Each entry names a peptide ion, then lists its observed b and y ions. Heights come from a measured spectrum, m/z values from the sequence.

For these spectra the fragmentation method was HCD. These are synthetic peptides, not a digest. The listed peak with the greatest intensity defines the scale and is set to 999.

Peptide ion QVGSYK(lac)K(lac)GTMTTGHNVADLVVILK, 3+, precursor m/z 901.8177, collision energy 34
147.113 939 y1
187.144 190 y3 2+
228.134 845 b2
260.197 999 y2
373.281 563 y3
472.349 397 y4
805.950 123 y15 2+
870.566 189 y8
884.985 392 y17 2+
969.634 193 y9
985.043 324 y18 2+
1083.677 243 y10
1085.101 154 y19 2+
1238.659 158 y22 2+
1378.805 190 y13
1479.853 207 y14

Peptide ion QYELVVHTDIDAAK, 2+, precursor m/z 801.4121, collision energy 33
147.113 551 y1
218.150 232 y2
289.187 353 y3
292.129 352 b2
404.214 197 y4
421.172 490 b3
435.719 121 y8 2+
485.254 70 y9 2+
517.298 283 y5
534.256 300 b4
534.788 73 y10 2+
591.330 62 y11 2+
632.325 177 y6
633.324 154 b5
655.851 37 y12 2+
732.393 36 b6
733.373 449 y7
737.383 87 y13 2+
869.452 47 b7
870.432 979 y8
969.500 999 y9
970.499 358 b8
1068.568 535 y10
1085.526 41 b9
1181.652 298 y11
1198.610 40 b10
1310.695 322 y12
1313.637 51 b11
1384.674 53 b12
1455.711 45 b13
1473.758 34 y13

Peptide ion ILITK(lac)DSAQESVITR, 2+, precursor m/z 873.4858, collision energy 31
175.119 257 y1
227.175 999 b2
276.167 278 y2
340.259 122 b3
389.251 261 y3
441.307 52 b4
452.248 5 y8 2+
488.319 42 y4
575.351 139 y5
641.423 29 b5
653.336 55 y11 2+
703.860 33 y12 2+
704.394 122 y6
756.450 48 b6
760.402 41 y13 2+
832.452 285 y7
843.482 2 b7
903.489 251 y8
914.519 10 b8
990.521 467 y9
1042.578 8 b9
1105.548 666 y10
1171.620 7 b10
1305.664 396 y11
1406.712 430 y12
1519.796 138 y13
1571.853 12 b14

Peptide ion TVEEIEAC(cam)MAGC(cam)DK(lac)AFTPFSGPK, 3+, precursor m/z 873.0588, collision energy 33
147.113 999 y1
201.123 698 b2
244.166 543 y2
330.166 442 b3

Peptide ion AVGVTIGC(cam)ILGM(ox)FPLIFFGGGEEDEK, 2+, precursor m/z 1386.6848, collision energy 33
147.113 282 y1
228.134 230 b3
276.155 999 y2
327.203 453 b4
391.182 662 y3
428.250 517 b5
541.334 104 b6

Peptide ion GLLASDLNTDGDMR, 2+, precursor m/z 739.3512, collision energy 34
171.113 352 b2
175.119 190 y1
284.197 556 b3
306.159 943 y2
355.234 73 b4
421.186 19 y3
442.266 33 b5
478.208 438 y4
557.293 38 b6
593.235 157 y5
694.282 209 y6
808.325 566 y7
921.409 508 y8
1036.436 400 y9
1123.468 999 y10
1194.505 827 y11
1307.590 149 y12

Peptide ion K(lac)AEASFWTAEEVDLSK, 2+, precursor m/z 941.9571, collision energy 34
147.113 164 y1
234.145 303 y2
272.160 812 b2
347.229 310 y3
401.203 999 b3
462.256 274 y4
472.240 61 b4
561.324 187 y5
690.367 187 y6
819.409 183 y7
890.447 210 y8
991.494 310 y9
1177.573 319 y10
1324.642 62 y11
1411.674 193 y12
1482.711 115 y13

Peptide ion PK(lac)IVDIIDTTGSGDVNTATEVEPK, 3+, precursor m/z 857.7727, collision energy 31
147.113 612 y1
187.108 43 y3 2+
244.166 739 y2
298.176 572 b2
369.723 22 b6 2+
373.208 78 y3
411.260 507 b3
426.265 40 b7 2+
472.277 82 y4
483.779 80 b8 2+
510.329 497 b4
534.303 70 b9 2+
544.285 37 y10 2+
584.827 28 b10 2+
601.319 91 y5
625.356 683 b5
702.367 283 y6
738.440 999 b6
752.860 126 y15 2+
773.404 388 y7
792.412 36 b15 2+
849.433 300 b16 2+
851.524 413 b7
874.452 310 y8
899.957 134 b17 2+
935.476 223 b18 2+
966.551 205 b8
988.495 584 y9
1067.598 76 b9
1087.563 82 y10
1202.590 10 y11
1259.611 240 y12
1346.643 134 y13
1403.665 231 y14
1484.748 47 b14
1504.713 67 y15
1605.760 56 y16

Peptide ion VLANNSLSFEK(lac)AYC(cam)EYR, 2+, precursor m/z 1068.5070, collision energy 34
175.119 999 y1
213.160 771 b2
284.197 231 b3
338.182 788 y2
467.225 238 y3
512.283 117 b5

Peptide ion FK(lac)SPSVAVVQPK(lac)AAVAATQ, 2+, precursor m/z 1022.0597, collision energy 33
147.076 579 y1
248.124 999 y2
319.161 183 y3
348.192 491 b2
390.198 437 y4
435.224 696 b3
489.267 106 y5
718.377 164 b6
789.414 225 b7
888.483 460 b8
928.510 473 y9
987.551 227 b9
1115.609 459 b10

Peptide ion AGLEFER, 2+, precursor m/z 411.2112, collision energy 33
129.066 138 b2
175.119 600 y1
242.150 71 b3
304.162 98 y2
451.230 654 y3
580.273 999 y4
693.357 188 y5
750.378 415 y6

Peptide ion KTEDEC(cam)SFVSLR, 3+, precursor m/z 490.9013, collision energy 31
175.119 222 y1
230.150 37 b2
237.655 41 y4 2+
288.203 87 y2
302.135 69 b5 2+
311.190 40 y5 2+
359.193 41 b3
375.235 894 y3
474.219 110 b4
474.303 999 y4
603.262 192 b5
621.277 18 y10 2+
621.372 343 y5
708.404 264 y6
763.293 86 b6
850.325 216 b7
868.435 16 y7
997.393 66 b8